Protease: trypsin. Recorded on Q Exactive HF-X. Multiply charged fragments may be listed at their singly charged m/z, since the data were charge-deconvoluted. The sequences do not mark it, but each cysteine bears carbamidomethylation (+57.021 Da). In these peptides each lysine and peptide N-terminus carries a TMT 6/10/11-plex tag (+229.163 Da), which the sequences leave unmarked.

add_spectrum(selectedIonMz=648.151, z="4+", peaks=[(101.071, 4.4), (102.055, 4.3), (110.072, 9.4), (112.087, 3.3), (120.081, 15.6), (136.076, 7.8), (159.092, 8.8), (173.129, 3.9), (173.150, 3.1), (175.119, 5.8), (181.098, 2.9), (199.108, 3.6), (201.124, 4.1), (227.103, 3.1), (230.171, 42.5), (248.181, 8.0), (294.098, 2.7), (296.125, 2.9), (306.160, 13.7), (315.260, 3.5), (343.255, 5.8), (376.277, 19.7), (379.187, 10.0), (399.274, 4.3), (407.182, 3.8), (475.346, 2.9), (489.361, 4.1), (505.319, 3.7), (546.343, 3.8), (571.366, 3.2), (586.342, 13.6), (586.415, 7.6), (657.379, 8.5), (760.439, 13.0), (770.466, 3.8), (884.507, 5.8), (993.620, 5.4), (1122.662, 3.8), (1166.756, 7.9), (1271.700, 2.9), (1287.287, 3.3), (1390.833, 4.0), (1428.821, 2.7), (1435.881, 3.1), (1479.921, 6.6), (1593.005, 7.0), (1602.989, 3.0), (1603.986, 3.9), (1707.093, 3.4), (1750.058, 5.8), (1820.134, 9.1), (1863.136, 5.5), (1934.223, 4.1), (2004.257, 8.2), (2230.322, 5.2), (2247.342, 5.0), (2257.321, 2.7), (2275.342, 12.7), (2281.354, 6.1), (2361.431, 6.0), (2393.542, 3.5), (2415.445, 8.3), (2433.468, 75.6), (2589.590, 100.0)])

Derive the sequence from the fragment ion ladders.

The precursor appears at m/z 648.151 with charge 4+; its neutral mass is 2588.575 Da.

Here is the y series, read from the C-terminus and starting from water plus a proton (19.018):
y1 376.277: +357.259 = K(+229.16)
y2 505.319: +129.042 = E
y4 993.620: +488.301 = tentatively K(+229.16) + M, order unknown
y5 1122.662: +129.042 = E
y6 1479.921: +357.259 = K(+229.16)
y7 1593.005: +113.084 = L/I
y9 1820.134: +227.129 = tentatively A + R, or L/I + N, or Q + V, order unknown
y11 2004.257: +184.123 = tentatively A + L/I, order unknown
y13 2247.342: +243.085 = tentatively D + Q, or E + N, or G + W, order unknown
Remaining mass between the last y ion and MH+: 342.24 = L/I with the terminal +229.16

We read the b series from the N-terminus, starting from a proton (1.007):
b1 343.255: +342.248 = L/I with the terminal +229.16
b3 586.342: +243.087 = tentatively D + Q, or E + N, or G + W, order unknown
b4 657.379: +71.037 = A
b5 770.466: +113.087 = L/I
b6 884.507: +114.041 = N

Across the two ladders, b 884.507 to the complement of y 1593.005: 113.08 = L/I

Together the steps give L(243.087 Da)ALNLLKE(488.301 Da)EK, with each open stretch written as its mass. Read L as L or I.

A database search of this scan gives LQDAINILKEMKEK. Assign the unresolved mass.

243.087 Da is QD, whose residues add up to 243.086.
488.301 Da is MK(tmt), whose residues add up to 488.298.
Calculated mass 2588.575 Da; observed 2588.575 Da.

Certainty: 99%
Assigned peaks:
- 376.277: y1
- 505.319: y2
- 993.620: y4
- 1122.662: y5
- 1479.921: y6
- 1593.005: y7
- 1820.134: y9
- 2004.257: y11
- 2247.342: y13
- 343.255: b1
- 586.342: b3
- 657.379: b4
- 770.466: b5
- 884.507: b6
- 2230.322: y13-NH3
- 315.260: a1
- 2589.590: prec
- 101.071: imm. Q
- 102.055: imm. E
- 230.171: tag ion